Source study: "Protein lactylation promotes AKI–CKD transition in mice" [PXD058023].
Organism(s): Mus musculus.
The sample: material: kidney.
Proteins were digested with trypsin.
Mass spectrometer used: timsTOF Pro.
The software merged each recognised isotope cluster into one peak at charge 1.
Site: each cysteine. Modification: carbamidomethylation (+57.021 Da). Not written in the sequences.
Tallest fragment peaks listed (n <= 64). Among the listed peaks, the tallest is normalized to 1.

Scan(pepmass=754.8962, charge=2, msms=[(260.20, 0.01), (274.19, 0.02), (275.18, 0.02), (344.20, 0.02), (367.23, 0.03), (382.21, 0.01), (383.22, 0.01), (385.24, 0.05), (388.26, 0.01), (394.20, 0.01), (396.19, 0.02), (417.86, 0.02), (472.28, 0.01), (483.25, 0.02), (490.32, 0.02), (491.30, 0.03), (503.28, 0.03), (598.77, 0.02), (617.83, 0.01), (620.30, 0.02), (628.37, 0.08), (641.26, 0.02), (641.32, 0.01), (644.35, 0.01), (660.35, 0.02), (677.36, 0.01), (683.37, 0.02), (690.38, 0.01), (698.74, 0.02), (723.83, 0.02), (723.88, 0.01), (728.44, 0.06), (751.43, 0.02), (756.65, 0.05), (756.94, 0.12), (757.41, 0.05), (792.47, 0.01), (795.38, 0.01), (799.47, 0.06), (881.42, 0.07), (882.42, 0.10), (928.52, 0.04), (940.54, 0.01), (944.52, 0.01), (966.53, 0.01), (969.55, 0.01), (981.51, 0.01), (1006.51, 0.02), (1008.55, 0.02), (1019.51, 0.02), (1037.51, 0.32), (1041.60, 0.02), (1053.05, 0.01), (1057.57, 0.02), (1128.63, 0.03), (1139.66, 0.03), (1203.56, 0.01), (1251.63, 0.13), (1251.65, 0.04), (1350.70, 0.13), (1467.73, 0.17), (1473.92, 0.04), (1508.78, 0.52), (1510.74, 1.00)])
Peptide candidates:
#1 SAVK[hydroxyisobutyryl]GVFCAGADLK | tentative, 40%
Annotated peaks: 260.20: y2 | 385.24: internal AVK[hydroxyisobutyryl] | 472.28: b4 | 503.28: y5 | 628.37: b6 | 881.42: y8 | 1006.51: b9 | 1019.51: y10-18 | 1037.51: y10 | 1251.63: y11 | 1350.70: y12 | 1508.78: prec